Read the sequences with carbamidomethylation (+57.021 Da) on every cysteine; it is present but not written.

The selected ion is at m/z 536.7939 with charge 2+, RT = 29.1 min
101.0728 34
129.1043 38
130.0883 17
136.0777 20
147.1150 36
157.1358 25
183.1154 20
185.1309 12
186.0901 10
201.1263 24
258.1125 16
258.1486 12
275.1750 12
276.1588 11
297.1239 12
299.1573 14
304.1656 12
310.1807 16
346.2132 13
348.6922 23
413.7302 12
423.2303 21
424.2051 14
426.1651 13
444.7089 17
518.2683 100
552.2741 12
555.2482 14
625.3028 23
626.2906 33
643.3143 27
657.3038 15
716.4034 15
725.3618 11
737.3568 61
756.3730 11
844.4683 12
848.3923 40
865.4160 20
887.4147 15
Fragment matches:
  101.07 immonium Q
  129.10 y1-H2O
  130.09 y1-NH3
  147.12 y1
  201.13 a2
  258.15 y3-NH3
  275.18 y3
  346.21 y4
  413.73 y8-H2O++
  716.40 y7
  844.47 y8
First choice: EVQEQLAGAK (0.99)
Calculated mass: 1071.5560 Da | Precursor mass error: +16.0 ppm | Explained intensity: 26% | Bonds covered: 5 of 9 | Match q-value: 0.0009 | Neutral mass: 1071.573 Da | Order taken from the database: E1-V2, E4-L6, G8-A9

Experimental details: The sample: material: bacterial cells; medium: meat simulation medium; time: exponential growth phase. The digesting enzyme was trypsin. The instrument was Q Exactive HF-X, and the fragmentation method was HCD.